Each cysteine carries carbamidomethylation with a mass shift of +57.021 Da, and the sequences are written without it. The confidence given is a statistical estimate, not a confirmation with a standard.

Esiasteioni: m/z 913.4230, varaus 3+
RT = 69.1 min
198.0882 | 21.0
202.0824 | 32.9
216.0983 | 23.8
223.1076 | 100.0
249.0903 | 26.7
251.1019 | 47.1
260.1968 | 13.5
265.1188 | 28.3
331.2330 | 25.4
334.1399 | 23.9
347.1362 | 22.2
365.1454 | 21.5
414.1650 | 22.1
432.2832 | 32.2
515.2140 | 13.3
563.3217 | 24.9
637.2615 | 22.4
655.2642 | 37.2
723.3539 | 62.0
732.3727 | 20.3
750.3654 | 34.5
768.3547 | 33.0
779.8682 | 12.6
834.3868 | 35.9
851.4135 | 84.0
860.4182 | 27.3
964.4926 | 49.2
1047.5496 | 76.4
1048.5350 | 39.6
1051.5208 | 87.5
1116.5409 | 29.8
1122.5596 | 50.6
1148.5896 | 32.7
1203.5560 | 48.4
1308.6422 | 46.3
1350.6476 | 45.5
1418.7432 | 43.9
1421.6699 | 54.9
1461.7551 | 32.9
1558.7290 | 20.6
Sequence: SYYTGTIVNSNTEGEASIQCMTAIK
Est. probability: 0.99
PTMs: only the fixed ones
Theoretical neutral mass: 2737.2575 Da
Error: -3.8 ppm
Intensity explained: 58%
Bond coverage: 13 of 24
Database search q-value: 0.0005
Fragment assignments: int NT-H2O 198.0882, int NS 202.0824, int NT 216.0983, a2 223.1076, b2 251.1019, y2 260.1968, int YT 265.1188, y3 331.2330, b3 414.1650, y4 432.2832, b4 515.2140, y5 563.3217, b6-H2O 655.2642, y6 723.3539, b7-H2O 768.3547, y7-NH3 834.3868, y7 851.4135, y8 964.4926, y9 1051.5208, y10 1122.5596, y12 1308.6422

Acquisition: Organism of origin: Dreissena polymorpha. The digesting enzyme was trypsin. The spectra were recorded on Q Exactive HF.